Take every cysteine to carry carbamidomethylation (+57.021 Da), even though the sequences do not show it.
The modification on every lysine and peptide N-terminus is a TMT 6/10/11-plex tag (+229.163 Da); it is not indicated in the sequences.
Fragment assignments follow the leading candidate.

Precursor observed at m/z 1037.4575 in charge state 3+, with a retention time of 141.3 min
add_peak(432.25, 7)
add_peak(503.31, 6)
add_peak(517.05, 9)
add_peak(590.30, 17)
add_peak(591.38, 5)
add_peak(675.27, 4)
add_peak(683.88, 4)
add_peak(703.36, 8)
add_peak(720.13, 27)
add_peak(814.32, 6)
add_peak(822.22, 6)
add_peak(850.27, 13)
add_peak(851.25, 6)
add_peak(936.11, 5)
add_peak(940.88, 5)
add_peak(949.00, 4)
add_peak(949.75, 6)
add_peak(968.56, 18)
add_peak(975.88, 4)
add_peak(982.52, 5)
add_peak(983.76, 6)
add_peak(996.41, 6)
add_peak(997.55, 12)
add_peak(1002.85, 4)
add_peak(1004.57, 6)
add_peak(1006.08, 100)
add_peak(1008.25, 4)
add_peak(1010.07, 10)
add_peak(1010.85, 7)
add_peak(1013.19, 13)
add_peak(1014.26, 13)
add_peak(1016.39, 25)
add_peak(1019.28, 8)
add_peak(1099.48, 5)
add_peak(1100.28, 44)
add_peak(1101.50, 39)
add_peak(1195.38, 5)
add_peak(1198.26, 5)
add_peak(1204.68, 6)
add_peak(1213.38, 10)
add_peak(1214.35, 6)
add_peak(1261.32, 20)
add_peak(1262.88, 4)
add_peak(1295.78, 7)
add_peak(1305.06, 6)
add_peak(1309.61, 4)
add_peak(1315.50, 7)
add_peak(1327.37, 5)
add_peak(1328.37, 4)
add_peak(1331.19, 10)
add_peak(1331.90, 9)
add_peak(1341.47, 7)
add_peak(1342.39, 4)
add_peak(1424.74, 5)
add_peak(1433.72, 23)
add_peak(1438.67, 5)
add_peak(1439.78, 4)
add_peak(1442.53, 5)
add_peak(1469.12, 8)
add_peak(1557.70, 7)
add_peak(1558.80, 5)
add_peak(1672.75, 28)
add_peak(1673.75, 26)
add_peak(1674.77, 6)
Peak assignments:
| m/z | ion |
|---|---|
| 432.25 | y3 +WAR |
| 503.31 | y4 +A |
| 590.30 | y5 +S |
| 703.36 | y6 +I |
| 850.27 | y7 +M[Oxidation] |
| 1013.19 | y8 +Y |
| 1100.28 | y9 +S |
| 1213.38 | y10 +I |
| 1341.47 | y11 +Q |
| 1438.67 | y12 +P |
| 720.13 | y12++ |
| 675.27 | b4 |
| 822.22 | b5 +F |
| 1198.26 | b8 +NDM[Oxidation] |
| 1327.37 | b9 +E |
| 1442.53 | b10 +D |
| 1557.70 | b11 +D |
| 1672.75 | b12 +D |
| 1006.08 | b15++ +PQI |
| 1204.68 | b18++ +SYM[Oxidation] |
| 1261.32 | b19++ +I |
| 1469.12 | b23++ |
| 996.41 | y8-NH3 |
| 1309.61 | b9-H2O |
| 1331.19 | b21-H2O++ |
| 591.38 | y5 iso1 |
| 851.25 | y7 iso1 |
| 1214.35 | y10 iso1 |
| 1328.37 | b9 iso1 |
| 1342.39 | y11 iso1 |
| 1439.78 | y12 iso1 |
| 1558.80 | b11 iso1 |
| 1673.75 | b12 iso1 |
Match: TQTDFNDM[Oxidation]EDDDPQISYM[Oxidation]ISAWAR
Probability correct: 99%
PTMs: oxidation on M8 and oxidation on M18
Formula: C129[13C]4H197N32[15N]O49S2
Calculated mass: 3109.3484 Da
Backbone bonds with an ion: 17 of 23
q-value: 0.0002
Protein match: Importin-5 (IPO5, O00410)
Residues: 587-610
Precursor neutral mass: 3109.351 Da
Residues the ladder does not order: T1-D4, N6-M8, W22-A23

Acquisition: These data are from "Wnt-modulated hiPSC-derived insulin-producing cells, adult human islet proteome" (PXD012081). The biological material was derived from Homo sapiens. Sample conditions: run type: fraction series; material: hiPSC-derived pancreatic endocrine cells and adult pancreatic islets (mixed in TMT pool); extract: basic pH reversed-phase peptide fraction. Proteins were subjected to digestion with trypsin. Which instrument and fragmentation? Orbitrap Fusion and CID. The fragment scans are low resolution (about ±0.5 m/z).